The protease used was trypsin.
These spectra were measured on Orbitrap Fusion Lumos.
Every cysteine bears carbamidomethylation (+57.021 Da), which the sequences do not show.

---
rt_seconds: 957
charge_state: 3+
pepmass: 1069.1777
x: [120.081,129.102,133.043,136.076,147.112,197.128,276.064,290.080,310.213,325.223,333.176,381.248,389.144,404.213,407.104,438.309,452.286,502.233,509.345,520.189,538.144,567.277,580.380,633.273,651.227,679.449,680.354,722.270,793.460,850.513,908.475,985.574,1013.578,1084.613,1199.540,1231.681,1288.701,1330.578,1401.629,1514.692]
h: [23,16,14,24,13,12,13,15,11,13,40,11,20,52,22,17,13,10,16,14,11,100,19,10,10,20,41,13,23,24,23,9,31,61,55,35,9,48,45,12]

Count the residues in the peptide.
Length: 30 residues.

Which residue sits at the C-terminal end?
Lysine (K)

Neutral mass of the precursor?
The m/z less the proton mass (1.00728), all multiplied by 3, is 3204.511 Da.

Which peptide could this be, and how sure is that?
  KPVIAAVNGYAFGGGCELAMMCDIIYAGEK | almost certain

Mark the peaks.
120.081 imm(F)
129.102 y1-H2O
133.043 imm(C(cam))
136.076 imm(Y)
147.112 y1
197.128 internal-PV
276.064 internal-CD
290.080 internal-CE
310.213 internal-PVI
325.223 b3
333.176 y3
381.248 internal-PVIA
404.213 y4
407.104 internal-MCD
438.309 b4
452.286 internal-PVIAA
502.233 internal-CDII
509.345 b5
520.189 internal-MCDI
538.144 internal-MMCD
567.277 y5
580.380 b6
679.449 b7
680.354 y6
850.513 b9
908.475 y8
1013.578 b10
1084.613 b11
1199.540 y10
1231.681 b12
1288.701 b13
1330.578 y11
1401.629 y12
1514.692 y13

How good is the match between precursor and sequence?
The computed m/z is 1069.1778; the error is therefore -0.1 ppm.

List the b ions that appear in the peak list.
b3, b4, b5, b6, b7, b9, b10, b11, b12 and b13.

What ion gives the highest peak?
You are looking at y5 at m/z 567.277, which corresponds to the last 5 residues (YAGEK), charge 1+.

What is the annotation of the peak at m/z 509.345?
m/z 509.345 is assigned as b5, that is, the first 5 residues (KPVIA), charge 1+.